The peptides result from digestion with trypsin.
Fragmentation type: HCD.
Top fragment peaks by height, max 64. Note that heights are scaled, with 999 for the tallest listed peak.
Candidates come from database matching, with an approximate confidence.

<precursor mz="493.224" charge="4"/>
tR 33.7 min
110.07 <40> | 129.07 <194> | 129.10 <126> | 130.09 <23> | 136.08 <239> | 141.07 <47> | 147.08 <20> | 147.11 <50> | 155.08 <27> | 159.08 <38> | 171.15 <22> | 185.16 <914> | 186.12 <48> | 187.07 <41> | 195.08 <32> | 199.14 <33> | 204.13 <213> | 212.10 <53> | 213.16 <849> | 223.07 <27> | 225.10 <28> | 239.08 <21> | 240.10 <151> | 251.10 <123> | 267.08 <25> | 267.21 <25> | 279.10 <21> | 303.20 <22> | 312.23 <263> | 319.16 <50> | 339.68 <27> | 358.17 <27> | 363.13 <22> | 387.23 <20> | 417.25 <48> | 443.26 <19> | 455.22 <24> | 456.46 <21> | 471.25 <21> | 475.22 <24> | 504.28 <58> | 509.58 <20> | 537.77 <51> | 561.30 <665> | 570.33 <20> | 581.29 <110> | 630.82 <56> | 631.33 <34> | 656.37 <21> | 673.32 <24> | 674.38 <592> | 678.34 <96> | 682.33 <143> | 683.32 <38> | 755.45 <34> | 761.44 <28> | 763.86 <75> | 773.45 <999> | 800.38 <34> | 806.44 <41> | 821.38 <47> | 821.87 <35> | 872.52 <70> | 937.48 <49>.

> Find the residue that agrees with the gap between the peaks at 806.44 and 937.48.
Spacing 131.04 -> methionine (M), residue mass 131.04.

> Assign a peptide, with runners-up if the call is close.
EQADYCVSHMKPYVDGK
Posterior probability: 0.99

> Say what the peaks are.
110.07 is Imm-H, 129.10 is y1-H2O, 130.09 is y1-NH3, 136.08 is Imm-Y, 147.11 is y1, 186.12 is y2-H2O, 204.13 is y2, 240.10 is b2-H2O, 319.16 is y3, 339.68 is y6++, 455.22 is y12+++, 475.22 is internal-PYVD, 509.58 is y13+++, 537.77 is y9++, 581.29 is y5, 630.82 is y11++, 673.32 is y12-H2O++, 678.34 is y6, 682.33 is y12++, 763.86 is y13++, 806.44 is y7, 821.38 is y14++, 937.48 is y8

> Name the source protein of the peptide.
Spectrin alpha chain, non-erythrocytic 1 (SPTAN1, Q13813, Homo sapiens), residues 2436 to 2452 (shared; other genes: 1).

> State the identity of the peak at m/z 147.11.
The identity of the m/z 147.11 peak is y1: the last residue (K), charge 1+.